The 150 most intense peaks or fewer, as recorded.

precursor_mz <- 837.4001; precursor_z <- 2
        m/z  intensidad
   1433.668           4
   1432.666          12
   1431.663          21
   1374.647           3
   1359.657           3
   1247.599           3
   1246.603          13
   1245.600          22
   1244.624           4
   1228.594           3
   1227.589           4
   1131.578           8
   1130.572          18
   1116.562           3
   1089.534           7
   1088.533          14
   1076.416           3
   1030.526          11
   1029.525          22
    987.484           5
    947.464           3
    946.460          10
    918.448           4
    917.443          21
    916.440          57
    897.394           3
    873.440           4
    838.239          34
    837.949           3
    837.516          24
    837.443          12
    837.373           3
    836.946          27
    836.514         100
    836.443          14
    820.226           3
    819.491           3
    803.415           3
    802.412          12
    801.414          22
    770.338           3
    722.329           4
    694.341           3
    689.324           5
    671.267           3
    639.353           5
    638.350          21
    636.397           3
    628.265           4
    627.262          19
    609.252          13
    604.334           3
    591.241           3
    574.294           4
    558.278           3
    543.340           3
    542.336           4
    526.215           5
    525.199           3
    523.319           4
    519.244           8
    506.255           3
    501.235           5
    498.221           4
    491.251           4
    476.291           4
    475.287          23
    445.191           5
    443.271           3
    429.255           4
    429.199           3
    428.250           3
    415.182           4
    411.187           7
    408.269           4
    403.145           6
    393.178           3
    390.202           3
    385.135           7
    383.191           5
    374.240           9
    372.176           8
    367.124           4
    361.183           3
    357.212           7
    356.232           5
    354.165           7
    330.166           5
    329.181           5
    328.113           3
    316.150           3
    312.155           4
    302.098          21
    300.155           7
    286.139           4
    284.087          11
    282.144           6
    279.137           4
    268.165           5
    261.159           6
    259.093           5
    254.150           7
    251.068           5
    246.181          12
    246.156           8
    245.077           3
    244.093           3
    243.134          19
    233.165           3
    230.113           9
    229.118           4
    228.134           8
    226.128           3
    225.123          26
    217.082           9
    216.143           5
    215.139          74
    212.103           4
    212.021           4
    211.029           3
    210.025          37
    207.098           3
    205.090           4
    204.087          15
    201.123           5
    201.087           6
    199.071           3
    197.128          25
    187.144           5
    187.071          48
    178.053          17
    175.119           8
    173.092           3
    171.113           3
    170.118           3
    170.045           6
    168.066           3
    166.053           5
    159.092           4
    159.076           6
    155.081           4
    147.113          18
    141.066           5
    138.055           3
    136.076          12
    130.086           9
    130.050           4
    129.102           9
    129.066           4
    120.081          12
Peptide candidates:
1. ELGEDTIDYYTQVK (confidence 99%)
Modified residues: none
Elemental formula: C74H112N16O28
Mass error: +1.5 ppm
Backbone bonds with an ion: 12 of 13
Protein: Aldehyde dehydrogenase domain-containing protein (PLOB_00047840, A0ABN8N1V2)
Protein positions: 497-510
Organism: Porites lobata
Precursor neutral mass: 1672.786 Da
Residues the ladder does not order: E1-L2
Peak labels:
* 129.102 = y(1)-H2O
* 130.086 = y(1)-NH3
* 136.076 = imm(Y)
* 147.113 = y(1)
* 159.076 = internal GE-CO
* 171.113 = internal LG
* 187.071 = internal GE
* 199.071 = internal DT-H2O
* 201.123 = internal ID-CO
* 212.103 = internal TQ-H2O
* 215.139 = a(2)
* 216.143 = a(2) M+1
* 217.082 = internal DT
* 225.123 = b(2)-H2O
* 226.128 = b(2)-H2O M+1
* 228.134 = internal QV
* 229.118 = internal ID
* 230.113 = internal TQ
* 243.134 = b(2)
* 245.077 = internal ED
* 246.181 = y(2)
* 282.144 = b(3)-H2O
* 284.087 = internal GED-H2O
* 300.155 = b(3)
* 302.098 = internal GED
* 312.155 = internal DTI-H2O
* 329.181 = internal TQV
* 330.166 = internal DTI
* 356.232 = y(3)-H2O
* 357.212 = y(3)-NH3
* 374.240 = y(3)
* 393.178 = internal YTQ
* 403.145 = internal GEDT
* 411.187 = b(4)-H2O
* 415.182 = internal LGED
* 429.199 = b(4)
* 445.191 = internal DTID
* 475.287 = y(4)
* 476.291 = y(4) M+1
* 506.255 = y(8)-H2O²⁺
* 526.215 = b(5)-H2O
* 627.262 = b(6)-H2O
* 628.265 = b(6)-H2O M+1
* 638.350 = y(5)
* 639.353 = y(5) M+1
* 801.414 = y(6)
* 802.412 = y(6) M+1
* 803.415 = y(6) M+2
* 916.440 = y(7)
* 917.443 = y(7) M+1
* 918.448 = y(7) M+2
* 1029.525 = y(8)
* 1030.526 = y(8) M+1
* 1130.572 = y(9)
* 1131.578 = y(9) M+1
* 1227.589 = y(10)-H2O
* 1228.594 = y(10)-H2O M+1
* 1245.600 = y(10)
* 1246.603 = y(10) M+1
* 1247.599 = y(10) M+2
* 1374.647 = y(11)
* 1431.663 = y(12)
* 1432.666 = y(12) M+1
* 1433.668 = y(12) M+2

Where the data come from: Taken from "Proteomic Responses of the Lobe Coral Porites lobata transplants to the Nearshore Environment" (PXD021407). The origin of the sample is Porites lobata. Coral host S9 fraction in 6 M urea, centrifuged to remove zooxanthellae; reduced, alkylated, trypsin-digested; nanoLC C18 (5-35% acetonitrile, 90 min) on Q Exactive, top-20 DDA, triplicate injections, QC every 5th injection. The sample: material: coral fragment; extract: host S9 post-mitochondrial protein fraction, tryptic digest. Digestion of the proteins employed trypsin. The mass spectrometer used was Q Exactive, with HCD as the fragmentation method.